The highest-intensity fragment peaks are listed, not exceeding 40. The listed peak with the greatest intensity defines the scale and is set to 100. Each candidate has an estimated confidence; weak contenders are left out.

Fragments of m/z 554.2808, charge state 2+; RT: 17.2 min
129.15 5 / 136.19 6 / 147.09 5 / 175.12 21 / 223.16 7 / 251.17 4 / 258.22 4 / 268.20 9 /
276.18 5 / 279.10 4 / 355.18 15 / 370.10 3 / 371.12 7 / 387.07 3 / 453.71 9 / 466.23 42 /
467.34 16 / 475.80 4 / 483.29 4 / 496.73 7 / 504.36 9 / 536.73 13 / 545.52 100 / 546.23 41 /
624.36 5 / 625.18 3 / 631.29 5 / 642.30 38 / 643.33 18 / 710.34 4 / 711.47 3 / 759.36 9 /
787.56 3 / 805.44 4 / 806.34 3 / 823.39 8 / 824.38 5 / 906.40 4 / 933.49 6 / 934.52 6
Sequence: QRLEDYQR (prob. 99%)
PTMs: none; Monoisotopic mass: 1106.5469 Da; Precursor error: +0.2 ppm; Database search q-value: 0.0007; Organism: Mus musculus; Observed mass: 1106.547 Da; Order not fixed by the main ion series: Q1-R2, E4-D5, Y6-Q7
Peaks accounted for: 136.19 Y immonium; 175.12 y1+; 268.20 b2-NH3+; 466.23 y3+; 467.34 y3+ isotope; 545.52 precursor-H2O++; 546.23 precursor-NH3++; 624.36 b5-H2O+; 642.30 b5+; 643.33 b5+ isotope; 710.34 y5+; 823.39 y6+; 824.38 y6+ isotope; 933.49 b7+

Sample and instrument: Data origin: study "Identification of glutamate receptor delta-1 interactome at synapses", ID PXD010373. Biological source: Mus musculus. Protein digestion was performed with trypsin. These are HCD spectra acquired on Orbitrap Fusion Lumos. Low-resolution MS/MS; allow 0.5 m/z on fragment masses.